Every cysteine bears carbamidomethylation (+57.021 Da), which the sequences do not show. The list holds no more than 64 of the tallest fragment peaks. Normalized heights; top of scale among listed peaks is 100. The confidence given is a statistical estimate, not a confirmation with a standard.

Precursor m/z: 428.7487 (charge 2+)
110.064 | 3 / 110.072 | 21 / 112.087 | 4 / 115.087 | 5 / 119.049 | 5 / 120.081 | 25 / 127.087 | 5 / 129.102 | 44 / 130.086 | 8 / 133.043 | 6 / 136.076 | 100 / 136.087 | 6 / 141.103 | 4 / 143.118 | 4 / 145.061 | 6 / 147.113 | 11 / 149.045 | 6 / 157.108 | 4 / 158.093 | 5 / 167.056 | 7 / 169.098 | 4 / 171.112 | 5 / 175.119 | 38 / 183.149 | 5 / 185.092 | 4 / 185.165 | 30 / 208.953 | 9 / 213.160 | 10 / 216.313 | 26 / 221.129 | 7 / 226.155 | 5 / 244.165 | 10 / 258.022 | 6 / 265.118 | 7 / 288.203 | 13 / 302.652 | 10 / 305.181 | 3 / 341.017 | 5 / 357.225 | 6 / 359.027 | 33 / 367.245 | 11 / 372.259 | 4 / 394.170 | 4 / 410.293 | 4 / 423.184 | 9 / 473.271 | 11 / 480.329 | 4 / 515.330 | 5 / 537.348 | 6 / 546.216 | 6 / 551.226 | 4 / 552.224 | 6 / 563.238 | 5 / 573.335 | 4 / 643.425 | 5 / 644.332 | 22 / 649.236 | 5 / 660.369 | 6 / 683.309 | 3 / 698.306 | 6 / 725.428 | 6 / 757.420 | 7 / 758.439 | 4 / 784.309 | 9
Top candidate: VLGNPAASK
Certainty: strong, 95%
Next best: n/a
Modifications: none; Molecular formula: C37H65N11O12; Monoisotopic mass: 855.4814 Da; Mass error: +1.7 ppm; Intensity explained: 22%; Backbone bonds with an ion: 5 of 8; Protein: NAD-dependent epimerase/dehydratase domain-containing protein (LOC100821428, I1IIN2); Neutral mass: 855.483 Da
Assignments: 129.102 -> y1-18, 185.165 -> a2, 644.332 -> y7, 147.113 -> y1, 473.271 -> y5, 213.160 -> b2, 130.086 -> y1-17, 757.420 -> y8, 305.181 -> y3

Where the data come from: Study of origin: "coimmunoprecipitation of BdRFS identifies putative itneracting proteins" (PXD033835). Sample organism: Brachypodium distachyon. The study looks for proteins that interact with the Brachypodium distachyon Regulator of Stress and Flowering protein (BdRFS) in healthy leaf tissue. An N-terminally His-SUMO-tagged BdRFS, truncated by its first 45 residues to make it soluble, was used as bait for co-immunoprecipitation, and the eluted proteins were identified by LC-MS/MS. Recorded for this sample: material: leaf; health: healthy; extract: co-immunoprecipitation eluate, in-gel trypsin digest. Protease: trypsin. The measurements used Q Exactive HF as the mass spectrometer and HCD for fragmentation.